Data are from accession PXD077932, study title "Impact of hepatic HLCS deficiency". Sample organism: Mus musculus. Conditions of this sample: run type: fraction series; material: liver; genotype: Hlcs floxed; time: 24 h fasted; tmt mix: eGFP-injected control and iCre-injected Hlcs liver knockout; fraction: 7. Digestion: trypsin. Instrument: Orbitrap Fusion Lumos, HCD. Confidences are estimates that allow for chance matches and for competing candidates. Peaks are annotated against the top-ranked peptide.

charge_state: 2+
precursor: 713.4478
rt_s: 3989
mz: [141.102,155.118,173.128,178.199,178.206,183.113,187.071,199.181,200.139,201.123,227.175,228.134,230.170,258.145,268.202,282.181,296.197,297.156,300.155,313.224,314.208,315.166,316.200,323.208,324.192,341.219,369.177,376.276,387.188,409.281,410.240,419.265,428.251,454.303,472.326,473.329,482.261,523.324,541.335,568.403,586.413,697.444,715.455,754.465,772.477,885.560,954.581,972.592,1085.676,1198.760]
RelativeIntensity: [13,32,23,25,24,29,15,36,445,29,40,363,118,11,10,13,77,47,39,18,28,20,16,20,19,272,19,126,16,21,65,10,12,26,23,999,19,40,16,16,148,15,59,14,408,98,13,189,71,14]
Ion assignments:
m/z 173.128: internal LS-CO
m/z 183.113: internal LS-H2O
m/z 187.071: internal GE
m/z 199.181: internal IL-CO
m/z 200.139: a2
m/z 201.123: internal LS
m/z 227.175: internal IL
m/z 228.134: b2
m/z 230.170: whole tag
m/z 258.145: internal SIG
m/z 296.197: internal LLS-H2O
m/z 300.155: internal IGE
m/z 313.224: a3
m/z 314.208: internal LLS
m/z 323.208: b3-H2O
m/z 324.192: b3-NH3
m/z 341.219: b3
m/z 376.276: y1
m/z 387.188: internal SIGE
m/z 454.303: b4
m/z 473.329: y2
m/z 523.324: b5-H2O
m/z 541.335: b5
m/z 568.403: y3-H2O
m/z 586.413: y3
m/z 697.444: y4-H2O
m/z 715.455: y4
m/z 754.465: y5-H2O
m/z 772.477: y5
m/z 885.560: y6
m/z 954.581: y7-H2O
m/z 972.592: y7
m/z 1085.676: y8
m/z 1198.760: y9
ID: NILLSIGELPK[TMT6plex] 99%
Calculated mass: 1424.8806 Da; Precursor error: +0.3 ppm; Share of listed intensity explained: 91%; Bonds covered: 9 of 10; Protein match: Microsomal triglyceride transfer protein large subunit (Mttp, O08601); Measured neutral mass: 1424.881 Da; Order taken from the database: N1-I2